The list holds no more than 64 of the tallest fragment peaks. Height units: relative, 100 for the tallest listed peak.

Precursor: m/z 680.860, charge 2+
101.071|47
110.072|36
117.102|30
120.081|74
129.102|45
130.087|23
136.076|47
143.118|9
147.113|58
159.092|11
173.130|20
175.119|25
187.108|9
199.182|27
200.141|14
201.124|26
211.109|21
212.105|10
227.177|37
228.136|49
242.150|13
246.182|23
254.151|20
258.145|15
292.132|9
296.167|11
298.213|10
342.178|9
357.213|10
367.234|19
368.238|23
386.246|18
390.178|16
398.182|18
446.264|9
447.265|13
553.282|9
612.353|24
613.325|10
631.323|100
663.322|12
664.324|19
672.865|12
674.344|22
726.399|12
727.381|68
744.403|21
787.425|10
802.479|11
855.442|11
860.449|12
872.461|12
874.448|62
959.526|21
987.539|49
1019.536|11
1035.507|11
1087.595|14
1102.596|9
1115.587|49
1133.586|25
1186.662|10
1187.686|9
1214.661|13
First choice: VQNFQLPNWSK (prob. 0.99)
Modified residues: none
Explained intensity: 43%
Backbone bonds with an ion: 6 of 10
Source protein: COX3 mRNA-specific translational activator PET494 (PET494, P07390)
Assigned peaks: y1 = 147.11; y5 = 631.32; y6 = 744.40; y7 = 872.46; y8 = 1019.54; y9 = 1133.59; b2 = 228.14; b3 = 342.18; y1-H2O = 129.10; y1-NH3 = 130.09; y6-H2O = 726.40; y6-NH3 = 727.38; y7-NH3 = 855.44; b2-NH3 = 211.11; a2 = 200.14; internal QNF = 390.18; internal PNW = 398.18; immonium Q = 101.07; immonium F = 120.08; immonium W = 159.09

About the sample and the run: The specimen is from Saccharomyces cerevisiae. Sample details: material: mitochondria; genotype: fmp40 deletion; method: Orbitrap Exploris 480, DDA positive mode. Peptides were produced with trypsin as the protease. The fragmentation method was HCD.